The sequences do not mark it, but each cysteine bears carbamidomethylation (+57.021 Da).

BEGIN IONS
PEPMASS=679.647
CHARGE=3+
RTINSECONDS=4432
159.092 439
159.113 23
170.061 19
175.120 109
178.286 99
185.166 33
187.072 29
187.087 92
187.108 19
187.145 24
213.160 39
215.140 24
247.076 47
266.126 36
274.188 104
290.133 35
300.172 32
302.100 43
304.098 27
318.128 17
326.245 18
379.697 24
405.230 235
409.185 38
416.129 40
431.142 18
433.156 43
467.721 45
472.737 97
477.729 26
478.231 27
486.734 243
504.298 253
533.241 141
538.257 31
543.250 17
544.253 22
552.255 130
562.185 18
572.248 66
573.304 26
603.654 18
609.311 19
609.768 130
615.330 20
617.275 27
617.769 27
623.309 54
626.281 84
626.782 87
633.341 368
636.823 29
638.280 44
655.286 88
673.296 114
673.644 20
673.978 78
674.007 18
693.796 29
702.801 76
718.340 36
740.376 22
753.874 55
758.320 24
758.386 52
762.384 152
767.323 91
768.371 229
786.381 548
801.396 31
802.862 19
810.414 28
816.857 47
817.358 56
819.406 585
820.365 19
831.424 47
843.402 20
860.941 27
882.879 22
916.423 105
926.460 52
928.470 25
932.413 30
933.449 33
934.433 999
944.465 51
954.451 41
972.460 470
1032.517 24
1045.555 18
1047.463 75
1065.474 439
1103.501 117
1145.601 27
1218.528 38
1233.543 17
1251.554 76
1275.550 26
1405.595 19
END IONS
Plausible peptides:
1) AGHE[+14.0157]YTLWMDGEEVMVR 0.90
Calculated mass: 2035.9132 Da
Explained intensity: 86%
Bond coverage: 14 of 16
Observed mass: 2035.919 Da
Stretches of unproven order: A1-H3
What each peak is: 159.092 immonium W; 175.120 y1; 187.072 internal-GE; 187.145 internal-TL-CO; 215.140 internal-TL; 247.076 internal-MD; 266.126 b3; 274.188 y2; 290.133 internal-WM-CO; 300.172 internal-LW; 302.100 internal-DGE; 304.098 internal-MDG; 318.128 internal-WM; 405.230 y3; 409.185 b4; 431.142 internal-DGEE; 433.156 internal-WMD; 467.721 y8^2+; 477.729 b8-H2O^2+; 478.231 b8-H2O^2+ iso1; 486.734 b8^2+; 504.298 y4; 533.241 y9^2+; 543.250 b9-H2O^2+; 544.253 a5; 552.255 b9^2+; 572.248 b5; 609.768 b10^2+; 615.330 y5-H2O; 617.275 y10-H2O^2+; 617.769 y10-NH3^2+; 626.281 y10^2+; 626.782 y10^2+ iso1; 633.341 y5; 638.280 b11^2+; 655.286 b6-H2O; 673.296 b6; 673.644 precursor-H2O^3+; 673.978 precursor-NH3^3+; 693.796 b12-H2O^2+; 702.801 b12^2+; 758.320 b13-H2O^2+; 758.386 a7; 762.384 y6; 767.323 b13^2+; 768.371 b7-H2O; 786.381 b7; 801.396 y7-H2O; 816.857 b14^2+; 817.358 b14^2+ iso1; 819.406 y7; 916.423 y8-H2O; 934.433 y8; 944.465 a8; 954.451 b8-H2O; 972.460 b8; 1047.463 y9-H2O; 1065.474 y9; 1103.501 b9; 1218.528 b10; 1233.543 y10-H2O; 1251.554 y10; 1275.550 b11

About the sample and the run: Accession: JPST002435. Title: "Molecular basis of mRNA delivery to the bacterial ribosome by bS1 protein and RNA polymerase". Sample from Escherichia coli. Proteolytic enzyme: trypsin. Peptides were fragmented with HCD and the spectra were recorded on Orbitrap Fusion Lumos.